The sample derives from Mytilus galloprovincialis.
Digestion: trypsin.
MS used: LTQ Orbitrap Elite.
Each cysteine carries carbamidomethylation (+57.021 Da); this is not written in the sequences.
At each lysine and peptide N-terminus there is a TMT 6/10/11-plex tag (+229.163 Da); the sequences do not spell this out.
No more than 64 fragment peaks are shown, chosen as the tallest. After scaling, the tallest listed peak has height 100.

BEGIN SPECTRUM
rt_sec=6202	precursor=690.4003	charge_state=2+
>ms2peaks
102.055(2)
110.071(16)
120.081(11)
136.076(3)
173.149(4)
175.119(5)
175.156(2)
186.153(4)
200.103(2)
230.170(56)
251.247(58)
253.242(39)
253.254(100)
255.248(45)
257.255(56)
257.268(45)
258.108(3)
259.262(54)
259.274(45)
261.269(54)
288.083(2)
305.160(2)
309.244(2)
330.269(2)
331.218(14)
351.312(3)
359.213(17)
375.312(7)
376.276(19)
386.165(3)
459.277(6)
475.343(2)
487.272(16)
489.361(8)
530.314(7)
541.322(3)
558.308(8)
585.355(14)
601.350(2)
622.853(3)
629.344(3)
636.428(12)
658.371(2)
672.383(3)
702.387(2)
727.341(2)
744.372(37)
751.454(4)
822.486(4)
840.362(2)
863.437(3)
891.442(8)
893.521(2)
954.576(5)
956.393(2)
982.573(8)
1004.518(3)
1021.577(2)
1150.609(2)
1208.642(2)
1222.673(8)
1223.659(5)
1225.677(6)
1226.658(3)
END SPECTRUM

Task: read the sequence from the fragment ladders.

For the precursor at m/z 690.4003 in charge state 2+, the neutral mass is 1378.786 Da.

y ions read from the C-terminal end; the starting point is water plus a proton (19.018):
y1 376.276: +357.258 = K(+229.16)
y2 489.361: +113.085 = L/I
y3 636.428: +147.067 = F
y4 751.454: +115.026 = D
y5 822.486: +71.032 = A
y6 893.521: +71.035 = A
y7 1021.577: +128.056 = Q
From the last y ion to the whole peptide (MH+): 358.22 = E with the terminal +229.16

b ladder from the N-terminus, baseline proton = 1.007:
b1 359.213: +358.206 = E with the terminal +229.16
b2 487.272: +128.059 = Q
b3 558.308: +71.036 = A
b4 629.344: +71.036 = A
b5 744.372: +115.028 = D
b6 891.442: +147.070 = F
b7 1004.518: +113.076 = L/I
Subtract the last b ion from the whole peptide (MH+, less water): 357.26 = K(+229.16)

The spectrum matches EQAADFIK, whose calculated mass is 1378.786 Da. These steps cannot tell L from I.

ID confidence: 99%
Peak assignments:
ion	m/z
Imm-E	102.06
Imm-F	120.08
intact tag	230.17
int. AAD	258.11
a1	331.22
b1	359.21
y1	376.28
int. QAAD	386.17
a2	459.28
b2	487.27
y2	489.36
a3	530.31
b3	558.31
a4	601.35
b4	629.34
y3	636.43
b5-NH3	727.34
b5	744.37
y4	751.45
y5	822.49
b6	891.44
y6	893.52
b7	1004.52
y7	1021.58